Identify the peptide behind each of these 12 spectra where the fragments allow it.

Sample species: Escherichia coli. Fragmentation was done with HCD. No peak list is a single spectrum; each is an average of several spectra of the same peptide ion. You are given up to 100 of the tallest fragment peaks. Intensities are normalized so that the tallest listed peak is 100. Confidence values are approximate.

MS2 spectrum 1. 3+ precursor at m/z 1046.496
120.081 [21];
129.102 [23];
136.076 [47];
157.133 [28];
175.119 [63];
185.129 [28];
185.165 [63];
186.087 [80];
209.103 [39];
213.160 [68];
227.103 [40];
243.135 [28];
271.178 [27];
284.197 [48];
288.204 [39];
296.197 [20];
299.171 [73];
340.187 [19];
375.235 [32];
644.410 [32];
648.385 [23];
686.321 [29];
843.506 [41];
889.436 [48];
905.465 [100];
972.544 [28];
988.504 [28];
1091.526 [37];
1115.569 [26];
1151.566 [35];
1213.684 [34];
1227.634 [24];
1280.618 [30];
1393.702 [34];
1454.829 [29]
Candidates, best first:
- ANIMPGEPGFSADDSVGVLEYVNDEGVTVR (likely)
- ANIM[Oxidation]PGEPGFAADDSVGVLEYVNDEGVTVR (long shot)
Labelled peaks for the first candidate: 120.081 is immonium F, 136.076 is immonium Y, 175.119 is y1, 186.087 is b2, 271.178 is a3, 299.171 is b3, 375.235 is y3, 889.436 is y8, 988.504 is y9, 1151.566 is y10, 1280.618 is y11, 1393.702 is y12

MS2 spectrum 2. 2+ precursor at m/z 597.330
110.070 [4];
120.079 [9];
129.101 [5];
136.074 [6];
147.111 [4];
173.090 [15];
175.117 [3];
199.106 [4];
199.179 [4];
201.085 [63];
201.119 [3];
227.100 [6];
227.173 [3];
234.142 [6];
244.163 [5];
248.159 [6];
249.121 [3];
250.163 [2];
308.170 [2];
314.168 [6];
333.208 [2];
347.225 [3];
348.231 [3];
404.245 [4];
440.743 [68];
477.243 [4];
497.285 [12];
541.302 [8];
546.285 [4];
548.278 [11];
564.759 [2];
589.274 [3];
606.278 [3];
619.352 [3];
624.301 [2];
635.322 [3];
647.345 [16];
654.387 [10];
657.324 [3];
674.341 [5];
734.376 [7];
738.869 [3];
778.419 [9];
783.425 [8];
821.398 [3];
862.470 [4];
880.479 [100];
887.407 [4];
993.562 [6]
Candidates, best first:
- AEIPELHAVSK (near certain)
Labelled peaks: 110.070 is immonium H, 129.101 is y1-H2O, 147.111 is y1, 173.090 is a2, 199.106 is PE-CO internal, 201.085 is b2, 227.100 is PE internal, 234.142 is y2, 308.170 is HAV internal, 314.168 is b3, 333.208 is y3, 404.245 is y4, 440.743 is y8^2, 477.243 is PELH internal, 497.285 is y9^2, 541.302 is y5, 548.278 is PELHA internal, 647.345 is PELHAV internal, 654.387 is y6, 783.425 is y7, 862.470 is y8-H2O, 880.479 is y8, 993.562 is y9

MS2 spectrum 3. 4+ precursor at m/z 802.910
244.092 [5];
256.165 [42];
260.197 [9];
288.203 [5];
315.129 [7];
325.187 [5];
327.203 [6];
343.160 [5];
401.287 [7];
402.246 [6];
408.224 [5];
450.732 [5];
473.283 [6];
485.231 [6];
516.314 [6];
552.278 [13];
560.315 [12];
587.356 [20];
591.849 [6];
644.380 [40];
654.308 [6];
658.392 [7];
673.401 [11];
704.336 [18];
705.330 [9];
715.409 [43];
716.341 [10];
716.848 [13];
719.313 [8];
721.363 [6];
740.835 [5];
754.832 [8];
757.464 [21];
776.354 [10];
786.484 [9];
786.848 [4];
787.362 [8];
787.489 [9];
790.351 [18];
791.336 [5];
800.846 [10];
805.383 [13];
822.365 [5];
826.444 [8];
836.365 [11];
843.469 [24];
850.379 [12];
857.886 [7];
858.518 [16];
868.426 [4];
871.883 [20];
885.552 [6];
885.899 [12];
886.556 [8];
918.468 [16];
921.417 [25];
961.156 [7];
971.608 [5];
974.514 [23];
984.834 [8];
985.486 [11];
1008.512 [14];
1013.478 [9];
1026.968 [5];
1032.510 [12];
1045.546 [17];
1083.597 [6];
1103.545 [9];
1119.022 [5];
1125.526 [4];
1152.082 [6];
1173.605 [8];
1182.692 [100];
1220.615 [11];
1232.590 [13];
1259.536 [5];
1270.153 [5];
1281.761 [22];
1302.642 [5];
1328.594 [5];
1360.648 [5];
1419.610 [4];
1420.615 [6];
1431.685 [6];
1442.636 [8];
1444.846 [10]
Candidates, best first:
- ALAAGADVVHFDVMDN[Deamidated]HYVPNLTIGPMVLK (very likely)
Labelled peaks: 244.092 is GAD internal, 256.165 is b3, 260.197 is y2, 315.129 is AGAD internal, 325.187 is PNL internal, 327.203 is b4, 343.160 is GADV internal, 473.283 is y4-NH3, 552.278 is b7-H2O, 587.356 is y5, 591.849 is y11^2, 644.380 is y6, 757.464 is y7, 858.518 is y8, 1182.692 is y11, 1281.761 is y12, 1302.642 is b25-H2O^2

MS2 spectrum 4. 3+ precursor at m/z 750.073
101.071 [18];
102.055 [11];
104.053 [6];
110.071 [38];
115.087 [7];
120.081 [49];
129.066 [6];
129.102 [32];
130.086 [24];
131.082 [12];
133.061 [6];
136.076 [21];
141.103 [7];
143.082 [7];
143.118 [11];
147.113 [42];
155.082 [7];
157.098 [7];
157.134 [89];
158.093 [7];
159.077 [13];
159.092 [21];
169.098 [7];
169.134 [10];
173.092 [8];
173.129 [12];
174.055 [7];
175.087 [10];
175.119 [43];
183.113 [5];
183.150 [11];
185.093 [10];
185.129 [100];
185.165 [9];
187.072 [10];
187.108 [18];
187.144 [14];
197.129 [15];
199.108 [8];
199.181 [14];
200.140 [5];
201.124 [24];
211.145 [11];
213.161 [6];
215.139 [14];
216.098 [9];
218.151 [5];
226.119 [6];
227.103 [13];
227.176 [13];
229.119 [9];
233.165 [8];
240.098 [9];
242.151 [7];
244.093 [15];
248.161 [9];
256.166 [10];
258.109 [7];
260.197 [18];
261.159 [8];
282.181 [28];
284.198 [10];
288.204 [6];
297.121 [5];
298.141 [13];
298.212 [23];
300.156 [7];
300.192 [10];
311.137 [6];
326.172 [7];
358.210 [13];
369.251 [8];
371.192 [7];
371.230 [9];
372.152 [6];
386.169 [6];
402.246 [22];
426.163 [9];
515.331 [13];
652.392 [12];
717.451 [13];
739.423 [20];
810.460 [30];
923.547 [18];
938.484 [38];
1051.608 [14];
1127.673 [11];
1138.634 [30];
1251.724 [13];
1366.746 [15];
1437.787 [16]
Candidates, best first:
- AILAADQQADLSQLASHIGGLR (near certain)
Labelled peaks: 101.071 is immonium Q, 110.071 is immonium H, 157.134 is a2, 158.093 is y1-NH3, 175.119 is y1, 185.129 is b2, 256.166 is LAA internal, 258.109 is AAD internal, 288.204 is y2, 298.212 is b3, 300.156 is ADL internal, 369.251 is b4, 371.192 is LAAD internal, 372.152 is DQQ internal, 386.169 is AADQ internal, 402.246 is y4, 515.331 is y5, 652.392 is y6, 739.423 is y7, 810.460 is y8, 923.547 is y9, 1051.608 is y10, 1138.634 is y11, 1251.724 is y12, 1366.746 is y13, 1437.787 is y14

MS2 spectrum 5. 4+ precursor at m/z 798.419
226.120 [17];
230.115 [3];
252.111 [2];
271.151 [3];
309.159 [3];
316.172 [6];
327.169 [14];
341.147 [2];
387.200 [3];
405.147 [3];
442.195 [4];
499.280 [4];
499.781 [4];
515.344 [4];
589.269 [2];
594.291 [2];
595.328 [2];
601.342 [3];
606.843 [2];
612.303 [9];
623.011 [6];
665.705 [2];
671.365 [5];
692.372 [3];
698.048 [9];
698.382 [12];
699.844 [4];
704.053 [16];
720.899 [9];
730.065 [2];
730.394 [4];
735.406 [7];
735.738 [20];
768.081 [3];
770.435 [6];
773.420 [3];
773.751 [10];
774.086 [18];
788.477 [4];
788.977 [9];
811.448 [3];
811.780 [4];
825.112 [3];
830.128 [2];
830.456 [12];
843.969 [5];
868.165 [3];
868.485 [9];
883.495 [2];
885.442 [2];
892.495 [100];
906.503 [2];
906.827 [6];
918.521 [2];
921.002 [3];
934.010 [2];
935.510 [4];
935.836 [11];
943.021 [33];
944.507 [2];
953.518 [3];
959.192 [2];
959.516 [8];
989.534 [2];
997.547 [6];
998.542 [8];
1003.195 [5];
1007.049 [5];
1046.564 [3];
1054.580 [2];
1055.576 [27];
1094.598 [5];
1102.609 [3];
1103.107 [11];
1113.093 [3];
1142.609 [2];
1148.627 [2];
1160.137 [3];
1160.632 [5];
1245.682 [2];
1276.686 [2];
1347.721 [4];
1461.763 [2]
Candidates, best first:
- AIMASDLGLNPN[Deamidated]SAGSDIRVPLPPLTEERR (likely)
- AIMASDLGLN[Deamidated]PNSAGSDIRVPLPPLTEERR (long shot)
Same sequence; the site is what is uncertain.
Labelled peaks for the first candidate: 316.172 is b3, 387.200 is b4, 499.280 is y8^2, 499.781 is y8^2 M+1, 589.269 is b6, 595.328 is y10-H2O^2, 735.738 is y20^3, 773.751 is y21^3, 774.086 is y21^3 M+1, 788.477 is y13^2, 811.448 is y22^3, 811.780 is y22^3 M+1, 830.456 is y23^3, 868.165 is y24^3, 883.495 is y7-NH3, 906.503 is y25^3, 906.827 is y25^3 M+1, 935.510 is y26^3, 935.836 is y26^3 M+1, 944.507 is y17-H2O^2, 953.518 is y17^2, 959.192 is y27^3, 997.547 is y8, 1054.580 is y19^2, 1094.598 is y20-NH3^2, 1103.107 is y20^2, 1160.137 is y21^2, 1160.632 is y21^2 M+1

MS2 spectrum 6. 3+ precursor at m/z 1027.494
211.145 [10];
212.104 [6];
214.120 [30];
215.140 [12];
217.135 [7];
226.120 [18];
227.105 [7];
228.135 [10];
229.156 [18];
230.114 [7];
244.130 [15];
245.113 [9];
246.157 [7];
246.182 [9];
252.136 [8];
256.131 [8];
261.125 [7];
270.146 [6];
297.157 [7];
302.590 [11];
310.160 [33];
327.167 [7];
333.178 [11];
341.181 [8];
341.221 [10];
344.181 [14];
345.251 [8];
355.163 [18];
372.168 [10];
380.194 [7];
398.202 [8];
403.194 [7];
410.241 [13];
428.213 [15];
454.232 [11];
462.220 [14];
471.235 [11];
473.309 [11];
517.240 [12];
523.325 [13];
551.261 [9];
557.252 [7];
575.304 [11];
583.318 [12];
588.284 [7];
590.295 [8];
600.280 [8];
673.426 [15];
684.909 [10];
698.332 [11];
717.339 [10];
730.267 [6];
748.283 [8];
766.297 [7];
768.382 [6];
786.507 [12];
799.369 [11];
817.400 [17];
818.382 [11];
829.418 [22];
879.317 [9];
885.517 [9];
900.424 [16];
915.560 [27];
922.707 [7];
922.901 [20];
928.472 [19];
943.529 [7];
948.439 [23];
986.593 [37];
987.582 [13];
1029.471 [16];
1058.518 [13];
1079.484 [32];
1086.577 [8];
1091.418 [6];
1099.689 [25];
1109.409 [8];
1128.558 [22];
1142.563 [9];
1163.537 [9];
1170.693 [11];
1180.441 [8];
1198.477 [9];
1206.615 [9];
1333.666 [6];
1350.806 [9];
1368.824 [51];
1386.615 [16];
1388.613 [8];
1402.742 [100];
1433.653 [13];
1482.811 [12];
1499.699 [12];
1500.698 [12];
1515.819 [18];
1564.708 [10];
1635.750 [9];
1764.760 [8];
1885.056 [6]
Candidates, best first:
- AHYVLMNVEAPQEVIDELETTFRFND (near certain)
Labelled peaks: 344.181 is a3, 372.168 is b3, 471.235 is b4, 551.261 is y4, 698.332 is y5, 799.369 is y6, 829.418 is b7, 900.424 is y7, 928.472 is b8, 1029.471 is y8, 1128.558 is b10, 1142.563 is y9, 1386.615 is y11, 1499.699 is y12, 1500.698 is y12 M+1

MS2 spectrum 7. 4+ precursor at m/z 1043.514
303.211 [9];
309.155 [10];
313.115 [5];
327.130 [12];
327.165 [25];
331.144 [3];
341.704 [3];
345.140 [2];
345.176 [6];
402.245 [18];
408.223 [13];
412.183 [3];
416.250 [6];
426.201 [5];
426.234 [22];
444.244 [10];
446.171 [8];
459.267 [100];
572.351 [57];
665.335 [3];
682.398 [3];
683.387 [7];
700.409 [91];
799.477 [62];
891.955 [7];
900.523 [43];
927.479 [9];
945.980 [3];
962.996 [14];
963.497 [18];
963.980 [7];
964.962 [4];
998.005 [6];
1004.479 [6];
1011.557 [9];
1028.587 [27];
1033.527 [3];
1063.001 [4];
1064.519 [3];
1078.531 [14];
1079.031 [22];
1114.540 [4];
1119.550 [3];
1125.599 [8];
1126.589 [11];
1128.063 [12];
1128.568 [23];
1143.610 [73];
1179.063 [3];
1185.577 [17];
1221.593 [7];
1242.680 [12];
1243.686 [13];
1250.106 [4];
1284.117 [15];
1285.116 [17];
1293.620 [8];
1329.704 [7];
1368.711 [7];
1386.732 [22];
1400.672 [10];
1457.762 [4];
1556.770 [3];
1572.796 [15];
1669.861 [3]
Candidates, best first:
- ADTTPTTVN[Deamidated]GGTVHFKGEVVNAAC[Carbamidomethyl]AVDAGSVDQTVQLGQVR (likely)
- ADTTPTTVNGGTVHFKGEVVN[Deamidated]AAC[Carbamidomethyl]AVDAGSVDQTVQLGQVR (long shot)
Same sequence; the site is what is uncertain.
Labelled peaks for the first candidate: 327.130 is DQT-H2O internal, 331.144 is C[Carbamidomethyl]AV internal, 345.140 is DQT internal, 402.245 is y3, 446.171 is C[Carbamidomethyl]AVD internal, 459.267 is y4, 572.351 is y5, 683.387 is y6-NH3, 700.409 is y6, 799.477 is y7, 900.523 is y8, 1011.557 is y9-NH3, 1028.587 is y9, 1125.599 is y10-H2O, 1126.589 is y10-NH3, 1143.610 is y10, 1242.680 is y11, 1243.686 is y11 M+1, 1329.704 is y12, 1368.711 is y13-H2O, 1386.732 is y13, 1457.762 is y14, 1572.796 is y15

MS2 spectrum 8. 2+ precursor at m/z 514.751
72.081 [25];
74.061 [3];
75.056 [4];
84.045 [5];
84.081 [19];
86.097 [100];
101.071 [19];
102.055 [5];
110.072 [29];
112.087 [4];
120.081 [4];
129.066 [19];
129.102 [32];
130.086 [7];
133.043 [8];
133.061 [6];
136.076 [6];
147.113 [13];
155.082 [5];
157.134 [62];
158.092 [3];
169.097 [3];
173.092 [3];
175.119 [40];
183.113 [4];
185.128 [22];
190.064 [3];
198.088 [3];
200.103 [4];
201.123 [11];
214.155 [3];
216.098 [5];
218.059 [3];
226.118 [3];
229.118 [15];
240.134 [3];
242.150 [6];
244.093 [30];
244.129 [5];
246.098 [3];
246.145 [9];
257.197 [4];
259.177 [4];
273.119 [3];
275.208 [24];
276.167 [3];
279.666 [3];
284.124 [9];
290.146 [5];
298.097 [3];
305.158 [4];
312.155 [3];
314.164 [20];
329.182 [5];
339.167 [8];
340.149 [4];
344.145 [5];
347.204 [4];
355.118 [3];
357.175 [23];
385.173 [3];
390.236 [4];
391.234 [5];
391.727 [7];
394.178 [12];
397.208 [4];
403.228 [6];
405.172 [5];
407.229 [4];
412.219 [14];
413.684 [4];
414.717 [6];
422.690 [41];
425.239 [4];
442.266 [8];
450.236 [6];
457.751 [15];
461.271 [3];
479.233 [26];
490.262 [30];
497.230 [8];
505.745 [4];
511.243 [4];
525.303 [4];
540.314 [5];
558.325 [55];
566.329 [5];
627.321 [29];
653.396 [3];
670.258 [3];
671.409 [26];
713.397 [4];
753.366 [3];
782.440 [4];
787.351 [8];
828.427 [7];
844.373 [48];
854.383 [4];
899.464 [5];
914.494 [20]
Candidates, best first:
- ALGC[Carbamidomethyl]HSIDR (near certain)
Labelled peaks: 86.097 is immonium L/I, 110.072 is immonium H, 112.087 is immonium R-NH3, 133.043 is immonium C(cam), 157.134 is a2, 158.092 is y1-NH3, 175.119 is y1, 183.113 is SI-H2O internal, 185.128 is b2, 190.064 is GC[Carbamidomethyl]-CO internal, 201.123 is SI internal, 214.155 is a3, 218.059 is GC[Carbamidomethyl] internal, 229.118 is ID internal, 242.150 is b3, 273.119 is y2-NH3, 290.146 is y2, 298.097 is C[Carbamidomethyl]H internal, 305.158 is y5-H2O^2, 314.164 is y5^2, 355.118 is GC[Carbamidomethyl]H internal, 385.173 is y6-H2O^2, 394.178 is y6^2, 403.228 is y3, 413.684 is y7-H2O^2, 422.690 is y7^2, 479.233 is y8^2, 490.262 is y4, 505.745 is parent-H2O^2, 627.321 is y5, 787.351 is y6, 844.373 is y7, 854.383 is b8

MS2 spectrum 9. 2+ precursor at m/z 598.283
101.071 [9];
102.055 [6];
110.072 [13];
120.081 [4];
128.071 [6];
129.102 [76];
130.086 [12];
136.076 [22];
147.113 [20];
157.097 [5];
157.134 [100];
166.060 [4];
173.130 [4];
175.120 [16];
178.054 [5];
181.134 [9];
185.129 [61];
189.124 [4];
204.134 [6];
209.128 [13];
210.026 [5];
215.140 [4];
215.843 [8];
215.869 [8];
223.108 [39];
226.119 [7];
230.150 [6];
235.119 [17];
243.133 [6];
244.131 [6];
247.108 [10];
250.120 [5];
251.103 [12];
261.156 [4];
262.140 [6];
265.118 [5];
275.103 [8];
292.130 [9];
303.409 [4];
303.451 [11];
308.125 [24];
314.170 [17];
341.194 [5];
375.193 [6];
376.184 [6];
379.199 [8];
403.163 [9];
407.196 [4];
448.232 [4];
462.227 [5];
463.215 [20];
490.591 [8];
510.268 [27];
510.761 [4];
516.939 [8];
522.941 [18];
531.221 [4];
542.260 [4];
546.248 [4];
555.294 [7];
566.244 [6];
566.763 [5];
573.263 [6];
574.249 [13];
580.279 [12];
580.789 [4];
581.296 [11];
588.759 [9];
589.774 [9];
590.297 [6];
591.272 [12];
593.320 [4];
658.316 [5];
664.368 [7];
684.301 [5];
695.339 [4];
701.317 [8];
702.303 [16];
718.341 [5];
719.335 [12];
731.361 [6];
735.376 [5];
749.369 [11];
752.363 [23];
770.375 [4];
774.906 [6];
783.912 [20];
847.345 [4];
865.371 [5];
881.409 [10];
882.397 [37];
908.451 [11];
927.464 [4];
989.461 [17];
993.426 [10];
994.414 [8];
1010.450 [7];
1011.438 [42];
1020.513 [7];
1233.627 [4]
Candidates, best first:
- ALEYQQSNN[Deamidated]K (toss-up)
- ALEYQQSN[Deamidated]NK (toss-up)
Same sequence; the site is what is uncertain.
Labelled peaks for the first candidate: 101.071 is immonium Q, 102.055 is immonium E, 129.102 is y1-H2O, 130.086 is y1-NH3, 136.076 is immonium Y, 147.113 is y1, 157.134 is a2, 185.129 is b2, 244.131 is y2-H2O, 262.140 is y2, 314.170 is b3, 376.184 is y3, 463.215 is y4, 573.263 is y5-H2O, 574.249 is y5-NH3, 589.774 is parent-NH3^2, 591.272 is y5, 701.317 is y6-H2O, 702.303 is y6-NH3, 719.335 is y6, 865.371 is y7-NH3, 882.397 is y7, 993.426 is y8-H2O, 994.414 is y8-NH3, 1011.438 is y8

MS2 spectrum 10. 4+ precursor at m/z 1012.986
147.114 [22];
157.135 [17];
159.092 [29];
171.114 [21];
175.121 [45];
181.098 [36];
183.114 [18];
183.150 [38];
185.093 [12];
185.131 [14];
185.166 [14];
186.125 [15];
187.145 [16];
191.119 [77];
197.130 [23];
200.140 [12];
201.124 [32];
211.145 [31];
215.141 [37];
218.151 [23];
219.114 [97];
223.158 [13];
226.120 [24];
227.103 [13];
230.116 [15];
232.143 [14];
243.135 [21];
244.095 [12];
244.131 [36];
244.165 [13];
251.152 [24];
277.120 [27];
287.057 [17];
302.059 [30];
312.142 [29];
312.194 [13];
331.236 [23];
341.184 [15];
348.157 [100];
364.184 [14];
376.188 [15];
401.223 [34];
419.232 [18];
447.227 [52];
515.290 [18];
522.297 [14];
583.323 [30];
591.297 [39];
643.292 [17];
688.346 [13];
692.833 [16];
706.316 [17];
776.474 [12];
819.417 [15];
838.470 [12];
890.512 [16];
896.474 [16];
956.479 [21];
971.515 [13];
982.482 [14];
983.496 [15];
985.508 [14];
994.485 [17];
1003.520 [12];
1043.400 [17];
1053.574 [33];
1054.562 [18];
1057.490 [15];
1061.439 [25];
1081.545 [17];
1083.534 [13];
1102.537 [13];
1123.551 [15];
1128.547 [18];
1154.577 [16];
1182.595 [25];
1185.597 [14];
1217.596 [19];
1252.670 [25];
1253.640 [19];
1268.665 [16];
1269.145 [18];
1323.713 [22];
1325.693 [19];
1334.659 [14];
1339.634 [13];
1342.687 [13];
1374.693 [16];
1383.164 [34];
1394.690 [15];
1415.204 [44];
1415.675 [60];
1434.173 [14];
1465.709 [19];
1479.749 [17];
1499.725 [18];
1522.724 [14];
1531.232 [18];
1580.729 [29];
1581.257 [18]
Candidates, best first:
- AFEVLPTMVMTPYAAFQKELHGM[Oxidation]TEEVYLDEMVGR (likely)
Labelled peaks: 175.121 is y1, 191.119 is a2, 219.114 is b2, 232.143 is y2, 312.194 is LPT internal, 348.157 is b3, 376.188 is FEV internal, 419.232 is a4, 447.227 is b4, 591.297 is y5, 706.316 is y6, 819.417 is y7, 982.482 is y8, 983.496 is y8 M+1, 1081.545 is y9, 1339.634 is y11, 1383.164 is y24-CH4SO^2, 1415.204 is y24^2, 1465.709 is y25^2, 1522.724 is y26-NH3^2, 1531.232 is y26^2, 1580.729 is y27^2

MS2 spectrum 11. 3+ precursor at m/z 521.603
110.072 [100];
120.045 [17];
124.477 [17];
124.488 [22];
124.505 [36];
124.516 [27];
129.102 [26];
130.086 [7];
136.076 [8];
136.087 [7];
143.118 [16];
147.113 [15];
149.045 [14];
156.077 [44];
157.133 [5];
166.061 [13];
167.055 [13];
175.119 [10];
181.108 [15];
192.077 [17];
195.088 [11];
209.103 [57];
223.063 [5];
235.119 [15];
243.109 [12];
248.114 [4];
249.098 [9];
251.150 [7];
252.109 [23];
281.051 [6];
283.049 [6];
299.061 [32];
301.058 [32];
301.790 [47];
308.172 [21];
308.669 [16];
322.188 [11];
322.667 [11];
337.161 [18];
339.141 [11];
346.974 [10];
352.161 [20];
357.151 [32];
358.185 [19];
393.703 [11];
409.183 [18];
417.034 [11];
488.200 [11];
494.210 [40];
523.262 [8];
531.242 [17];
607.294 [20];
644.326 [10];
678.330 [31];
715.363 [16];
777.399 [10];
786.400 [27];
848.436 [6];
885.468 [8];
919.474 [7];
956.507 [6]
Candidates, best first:
- AHQHGIAAVALHNSH (near certain)
Labelled peaks: 110.072 is immonium H, 156.077 is y1, 181.108 is a2, 195.088 is HG internal, 209.103 is b2, 243.109 is y2, 251.150 is LH internal, 252.109 is HN internal, 308.172 is HGI internal, 322.188 is ALH internal, 322.667 is b6^2, 337.161 is b3, 339.141 is y3-H2O, 357.151 is y3, 358.185 is b7^2, 393.703 is b8^2, 494.210 is y4, 531.242 is b5, 607.294 is y5, 644.326 is b6, 678.330 is y6, 715.363 is b7, 777.399 is y7, 786.400 is b8, 848.436 is y8, 885.468 is b9, 919.474 is y9, 956.507 is b10

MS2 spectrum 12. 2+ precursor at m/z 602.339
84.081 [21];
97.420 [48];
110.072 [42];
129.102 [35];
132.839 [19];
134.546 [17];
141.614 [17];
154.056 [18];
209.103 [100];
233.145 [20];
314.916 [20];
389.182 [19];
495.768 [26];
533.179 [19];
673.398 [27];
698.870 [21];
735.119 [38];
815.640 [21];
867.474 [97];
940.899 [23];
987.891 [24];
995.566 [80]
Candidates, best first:
- AHKGHISNAIR (very likely)
Labelled peaks: 84.081 is immonium K-NH3, 110.072 is immonium H, 209.103 is b2, 673.398 is y6, 867.474 is y8, 995.566 is y9